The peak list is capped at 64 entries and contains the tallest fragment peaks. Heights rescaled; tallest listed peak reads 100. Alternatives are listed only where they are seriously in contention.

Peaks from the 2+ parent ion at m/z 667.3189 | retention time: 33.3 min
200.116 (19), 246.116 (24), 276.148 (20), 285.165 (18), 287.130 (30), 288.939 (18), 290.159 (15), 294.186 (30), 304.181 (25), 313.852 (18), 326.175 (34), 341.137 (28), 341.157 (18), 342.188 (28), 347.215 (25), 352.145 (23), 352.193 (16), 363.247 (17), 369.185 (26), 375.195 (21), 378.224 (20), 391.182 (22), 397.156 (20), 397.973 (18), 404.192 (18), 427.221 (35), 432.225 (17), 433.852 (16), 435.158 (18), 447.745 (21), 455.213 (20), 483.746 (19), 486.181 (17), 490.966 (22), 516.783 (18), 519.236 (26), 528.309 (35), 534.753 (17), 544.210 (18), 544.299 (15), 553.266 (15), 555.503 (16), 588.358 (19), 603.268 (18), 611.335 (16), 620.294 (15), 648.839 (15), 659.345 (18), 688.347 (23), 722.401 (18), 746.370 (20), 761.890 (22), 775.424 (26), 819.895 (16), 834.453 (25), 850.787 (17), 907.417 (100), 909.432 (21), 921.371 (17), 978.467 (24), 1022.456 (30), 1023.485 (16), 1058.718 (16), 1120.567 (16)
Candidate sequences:
#1 TPLDPYSQEQR, probability 90%
Modifications: none | Mass error: -5.8 ppm | Backbone bonds with an ion: 3 of 10 | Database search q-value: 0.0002 | Source protein: Engulfment and cell motility protein 3 (Elmo3, Q499U2) | Organism: Rattus norvegicus | Measured neutral mass: 1332.623 Da
Marked peaks: y3 432.225, y7 907.417, y8 1022.456, b4 427.221, y2-H2O 285.165, b3-H2O 294.186

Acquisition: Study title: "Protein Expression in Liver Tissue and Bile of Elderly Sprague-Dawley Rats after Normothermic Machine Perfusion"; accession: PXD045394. Sample from Rattus norvegicus. The study asks how donor age affects liver graft quality during normothermic ex vivo machine perfusion. Livers from 3- and 12-month-old rats were either perfused for 6 hours at 37 °C or kept in static cold storage as reference (6 per group). Liver tissue and bile after perfusion were analysed by label-free proteomics. Experimental condition: strain: Sprague-Dawley; material: liver tissue. Proteolysis: trypsin. Tandem mass spectra were obtained on impact II.